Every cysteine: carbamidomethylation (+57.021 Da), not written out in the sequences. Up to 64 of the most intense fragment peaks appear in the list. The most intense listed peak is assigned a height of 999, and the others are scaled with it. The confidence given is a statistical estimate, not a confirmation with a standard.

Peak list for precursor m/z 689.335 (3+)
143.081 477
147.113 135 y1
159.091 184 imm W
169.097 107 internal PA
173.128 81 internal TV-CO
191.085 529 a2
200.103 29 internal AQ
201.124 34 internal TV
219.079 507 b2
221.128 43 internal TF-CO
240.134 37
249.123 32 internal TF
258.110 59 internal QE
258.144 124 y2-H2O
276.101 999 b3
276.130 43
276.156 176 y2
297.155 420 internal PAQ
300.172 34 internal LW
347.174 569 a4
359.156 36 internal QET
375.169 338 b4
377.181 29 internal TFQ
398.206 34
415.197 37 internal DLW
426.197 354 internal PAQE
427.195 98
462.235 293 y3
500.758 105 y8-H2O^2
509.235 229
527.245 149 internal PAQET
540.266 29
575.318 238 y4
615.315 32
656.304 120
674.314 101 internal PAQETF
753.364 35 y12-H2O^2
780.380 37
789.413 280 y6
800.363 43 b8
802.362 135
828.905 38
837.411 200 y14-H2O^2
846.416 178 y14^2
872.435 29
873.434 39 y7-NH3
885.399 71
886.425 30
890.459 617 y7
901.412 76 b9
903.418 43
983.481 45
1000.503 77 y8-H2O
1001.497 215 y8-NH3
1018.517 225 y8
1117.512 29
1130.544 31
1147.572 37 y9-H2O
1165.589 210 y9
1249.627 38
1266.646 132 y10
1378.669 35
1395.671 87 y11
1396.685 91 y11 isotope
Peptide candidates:
* SMGVPAQETFQTVDLWEK [confident]
Formula: C92H140N22O30S
Calculated mass: 2064.9826 Da
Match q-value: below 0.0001
Protein: Transgelin (NEZAVI_LOCUS11602, A0A9P0HJH0)
Protein's organism: Nezara viridula
Observed mass: 2064.983 Da
Residues whose order the peaks leave open: S1-M2, P5-Q7, V13-D14

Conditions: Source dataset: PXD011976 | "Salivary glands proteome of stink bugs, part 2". The sample was obtained from Nezara viridula. Salivary glands from four mature females dissected, crushed and sonicated in extraction buffer; reduced, alkylated, cleaned up with a 2D Clean-Up Kit, digested in solution with trypsin; LC-MS/MS on Q Exactive Plus, positive ion mode. Sample details: material: salivary glands; sex and stage: mature female; extract: soluble protein extract, trypsin digest. Cleavage enzyme: trypsin. The instrument used was Q Exactive Plus.